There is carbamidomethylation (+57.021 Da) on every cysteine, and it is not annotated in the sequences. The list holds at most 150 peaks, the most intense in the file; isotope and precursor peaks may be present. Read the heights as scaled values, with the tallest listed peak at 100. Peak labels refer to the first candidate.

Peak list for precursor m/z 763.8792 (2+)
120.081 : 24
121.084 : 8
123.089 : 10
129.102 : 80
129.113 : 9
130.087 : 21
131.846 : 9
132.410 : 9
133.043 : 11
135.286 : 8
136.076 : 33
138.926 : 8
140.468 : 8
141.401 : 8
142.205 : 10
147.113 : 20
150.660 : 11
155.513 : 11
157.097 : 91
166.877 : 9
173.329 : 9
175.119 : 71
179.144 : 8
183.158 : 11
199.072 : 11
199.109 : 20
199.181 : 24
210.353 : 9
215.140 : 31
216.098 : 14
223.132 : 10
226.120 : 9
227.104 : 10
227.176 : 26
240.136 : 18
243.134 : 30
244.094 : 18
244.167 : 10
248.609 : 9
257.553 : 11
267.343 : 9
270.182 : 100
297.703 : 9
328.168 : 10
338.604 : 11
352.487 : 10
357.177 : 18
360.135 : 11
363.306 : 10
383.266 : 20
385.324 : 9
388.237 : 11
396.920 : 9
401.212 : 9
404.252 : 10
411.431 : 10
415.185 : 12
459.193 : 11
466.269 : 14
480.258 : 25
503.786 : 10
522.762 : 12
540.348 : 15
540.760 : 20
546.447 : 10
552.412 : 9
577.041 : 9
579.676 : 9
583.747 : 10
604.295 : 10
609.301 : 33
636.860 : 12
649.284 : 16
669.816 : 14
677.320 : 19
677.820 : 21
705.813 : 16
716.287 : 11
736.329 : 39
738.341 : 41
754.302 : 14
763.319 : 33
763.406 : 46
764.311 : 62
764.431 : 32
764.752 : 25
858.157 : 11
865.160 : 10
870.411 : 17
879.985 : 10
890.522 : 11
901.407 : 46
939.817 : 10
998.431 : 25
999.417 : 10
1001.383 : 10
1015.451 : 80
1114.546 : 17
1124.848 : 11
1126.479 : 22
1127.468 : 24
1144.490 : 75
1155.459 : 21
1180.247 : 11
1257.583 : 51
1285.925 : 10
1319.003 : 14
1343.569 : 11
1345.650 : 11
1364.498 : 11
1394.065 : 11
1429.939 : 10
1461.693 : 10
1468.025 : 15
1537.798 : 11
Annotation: 175.119 [y1 +R]; 480.258 [y4 +YAA]; 609.301 [y5 +E]; 738.341 [y6 +E]; 901.407 [y7 +Y]; 1015.451 [y8 +N]; 1144.490 [y9 +E]; 1257.583 [y10 +L]; 157.097 [b1 +(carb)-L]; 270.182 [b2 +L]; 383.266 [b3 +L]; 998.431 [y8-NH3]; 1126.479 [y9-H2O]; 1127.468 [y9-NH3]; 677.320 [y11-NH3 2+]; 129.102 [a1]; 199.181 [internal LL-CO]; 215.140 [internal LE-CO]; 216.098 [internal EN-CO]; 227.176 [internal LL]; 243.134 [internal LE]; 244.094 [internal EN]; 357.177 [internal LEN]; 129.113 [R immonium]; 136.076 [Y immonium]; 677.820 [y11-NH3 2+ 13C]
First choice: (carb)-LLLENYEEYAAR (99%)
Modifications: carbamylation on the N-terminus
Chemical formula: C68H103N17O23
Monoisotopic mass: 1525.7413 Da
Error: +1.7 ppm
Species: Homo sapiens
Neutral mass: 1525.744 Da

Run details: The specimen is from Homo sapiens. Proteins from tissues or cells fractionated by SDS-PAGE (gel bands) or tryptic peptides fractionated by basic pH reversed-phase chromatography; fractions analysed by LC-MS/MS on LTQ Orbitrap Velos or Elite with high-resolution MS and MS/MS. The sample: clinical group: histologically normal; time: adult; material: CD4+ T cells; extract: basic reversed-phase peptide fractionation; method: basic reversed-phase fractionation, LTQ Orbitrap Elite; fraction: 07. The sample was digested using trypsin. Method used for fragmentation: HCD.